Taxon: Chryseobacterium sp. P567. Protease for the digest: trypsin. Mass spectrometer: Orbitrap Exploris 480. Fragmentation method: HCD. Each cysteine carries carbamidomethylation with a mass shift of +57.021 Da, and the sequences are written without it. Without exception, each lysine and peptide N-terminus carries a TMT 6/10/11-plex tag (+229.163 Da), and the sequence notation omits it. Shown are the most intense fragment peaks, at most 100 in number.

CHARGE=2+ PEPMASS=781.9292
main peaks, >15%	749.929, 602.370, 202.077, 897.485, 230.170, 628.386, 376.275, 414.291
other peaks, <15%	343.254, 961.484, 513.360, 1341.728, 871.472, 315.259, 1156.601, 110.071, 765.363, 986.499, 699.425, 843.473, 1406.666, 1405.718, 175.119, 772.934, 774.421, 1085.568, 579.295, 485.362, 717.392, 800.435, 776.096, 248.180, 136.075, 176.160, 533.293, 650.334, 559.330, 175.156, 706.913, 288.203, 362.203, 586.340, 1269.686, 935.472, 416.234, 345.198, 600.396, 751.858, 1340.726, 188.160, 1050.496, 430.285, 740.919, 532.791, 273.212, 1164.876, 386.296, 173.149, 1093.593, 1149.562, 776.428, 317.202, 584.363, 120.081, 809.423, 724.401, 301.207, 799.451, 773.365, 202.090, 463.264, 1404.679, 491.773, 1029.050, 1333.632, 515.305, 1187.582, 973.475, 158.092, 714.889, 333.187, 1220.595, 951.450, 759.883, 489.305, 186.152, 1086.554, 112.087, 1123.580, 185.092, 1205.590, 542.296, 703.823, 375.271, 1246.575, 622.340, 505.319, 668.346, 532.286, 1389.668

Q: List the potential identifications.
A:
1) LAVDAM(ox)DPEK [99%]

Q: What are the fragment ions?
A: 230.170 = intact tag; 315.259 = a1; 343.254 = b1; 376.275 = y1; 386.296 = a2; 414.291 = b2; 485.362 = a3; 505.319 = y2; 513.360 = b3; 584.363 = y3-H2O; 600.396 = a4; 602.370 = y3; 628.386 = b4; 699.425 = b5; 717.392 = y4; 749.929 = prec-CH4SO²⁺; 800.435 = y5-CH4SO; 871.472 = y6-CH4SO; 897.485 = b7-CH4SO; 935.472 = y6; 961.484 = b7; 986.499 = y7-CH4SO; 1050.496 = y7; 1085.568 = y8-CH4SO; 1123.580 = b9-CH4SO; 1149.562 = y8; 1156.601 = y9-CH4SO; 1187.582 = b9; 1220.595 = y9